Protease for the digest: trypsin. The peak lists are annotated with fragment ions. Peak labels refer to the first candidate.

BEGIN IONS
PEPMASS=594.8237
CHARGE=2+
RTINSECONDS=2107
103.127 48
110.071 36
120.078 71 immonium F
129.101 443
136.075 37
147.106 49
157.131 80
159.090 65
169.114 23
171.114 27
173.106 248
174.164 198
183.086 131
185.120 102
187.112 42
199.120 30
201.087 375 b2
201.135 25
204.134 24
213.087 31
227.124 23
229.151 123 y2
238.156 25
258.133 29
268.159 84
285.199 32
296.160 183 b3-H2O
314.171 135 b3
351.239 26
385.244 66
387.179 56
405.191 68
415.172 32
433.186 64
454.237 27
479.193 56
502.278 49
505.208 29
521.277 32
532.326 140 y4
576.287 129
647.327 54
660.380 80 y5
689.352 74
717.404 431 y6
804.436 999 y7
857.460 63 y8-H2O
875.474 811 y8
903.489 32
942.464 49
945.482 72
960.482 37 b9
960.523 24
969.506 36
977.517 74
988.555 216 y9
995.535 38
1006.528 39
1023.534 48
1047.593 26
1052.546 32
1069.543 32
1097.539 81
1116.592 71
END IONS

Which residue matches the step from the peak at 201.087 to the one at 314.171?
The gap is 113.084, which matches leucine or isoleucine (L/I), residue mass 113.084.

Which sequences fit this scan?
EALASGQFRPL [firm]

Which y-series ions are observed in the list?
y2, y4, y5, y6, y7, y8 and y9.

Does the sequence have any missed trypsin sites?
No.

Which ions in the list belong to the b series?
b2, b3 and b9.

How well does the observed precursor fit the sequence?
That is an error of +2.5 ppm, since the calculated m/z is 594.8222.